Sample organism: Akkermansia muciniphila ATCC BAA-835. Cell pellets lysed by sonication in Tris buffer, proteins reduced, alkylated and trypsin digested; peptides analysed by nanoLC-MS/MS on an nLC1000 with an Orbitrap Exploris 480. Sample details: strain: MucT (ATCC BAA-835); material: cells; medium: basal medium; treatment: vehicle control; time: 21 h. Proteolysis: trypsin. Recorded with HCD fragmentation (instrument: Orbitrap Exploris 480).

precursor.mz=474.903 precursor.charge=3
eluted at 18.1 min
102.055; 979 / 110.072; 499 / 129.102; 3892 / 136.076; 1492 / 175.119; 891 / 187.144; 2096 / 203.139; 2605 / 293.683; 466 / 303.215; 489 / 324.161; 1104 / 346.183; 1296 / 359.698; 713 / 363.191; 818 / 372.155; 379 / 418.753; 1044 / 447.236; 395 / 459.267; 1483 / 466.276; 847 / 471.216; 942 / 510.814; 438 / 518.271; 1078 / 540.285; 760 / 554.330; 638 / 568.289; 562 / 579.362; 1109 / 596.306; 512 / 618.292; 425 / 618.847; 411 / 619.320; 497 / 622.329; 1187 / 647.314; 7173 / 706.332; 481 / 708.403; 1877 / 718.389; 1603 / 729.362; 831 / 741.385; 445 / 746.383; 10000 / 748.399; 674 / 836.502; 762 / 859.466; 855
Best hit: AKHEFGMYLNGR - high
Modifications: none | Elemental formula: C63H95N19O17S | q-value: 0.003 | Species: Akkermansia muciniphila | Residues the ladder does not order: A1-M7, N10-G11
Ion assignments: y1 = 175.119; y3 = 346.183; y4 = 459.267; y5 = 622.329; immonium E = 102.055; immonium H = 110.072; immonium Y = 136.076